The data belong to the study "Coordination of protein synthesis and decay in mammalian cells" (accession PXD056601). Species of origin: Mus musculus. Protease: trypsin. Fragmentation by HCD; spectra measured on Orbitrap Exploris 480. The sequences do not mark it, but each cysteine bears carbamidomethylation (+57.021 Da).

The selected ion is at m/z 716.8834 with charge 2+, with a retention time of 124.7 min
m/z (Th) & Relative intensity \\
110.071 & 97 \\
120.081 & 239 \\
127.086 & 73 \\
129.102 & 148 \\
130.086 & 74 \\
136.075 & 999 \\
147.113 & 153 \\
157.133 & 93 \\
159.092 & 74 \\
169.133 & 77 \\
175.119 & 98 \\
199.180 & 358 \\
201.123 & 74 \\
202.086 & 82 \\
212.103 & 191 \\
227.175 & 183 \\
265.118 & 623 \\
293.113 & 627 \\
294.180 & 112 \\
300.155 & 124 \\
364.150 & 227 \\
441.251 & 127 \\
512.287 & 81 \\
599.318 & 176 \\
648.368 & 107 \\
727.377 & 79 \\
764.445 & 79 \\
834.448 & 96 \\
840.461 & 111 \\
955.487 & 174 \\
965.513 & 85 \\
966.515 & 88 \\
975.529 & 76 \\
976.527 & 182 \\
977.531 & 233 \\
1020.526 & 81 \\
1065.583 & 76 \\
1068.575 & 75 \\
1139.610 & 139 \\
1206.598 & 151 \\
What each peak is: 147.11 is y(1) +K; 648.37 is y(6); 834.45 is y(7) +W; 1020.53 is y(8) +W; 1206.60 is y(10) +GE; 227.18 is b(2) +IL; 599.32 is b(5) +GEW; 129.10 is y(1)-H2O; 130.09 is y(1)-NH3; 199.18 is a(2); 300.16 is internal LGE; 136.08 is imm. Y; 159.09 is imm. W
Suggested sequence: ILGEWWYALGPK
Probability: 0.90
Precursor mass error: -2.0 ppm
Intensity explained: 39%
Cleavages seen: 5 of 11
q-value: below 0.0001
Species: Mus musculus
Order not shown by the fragments: G3-E4, Y7-P11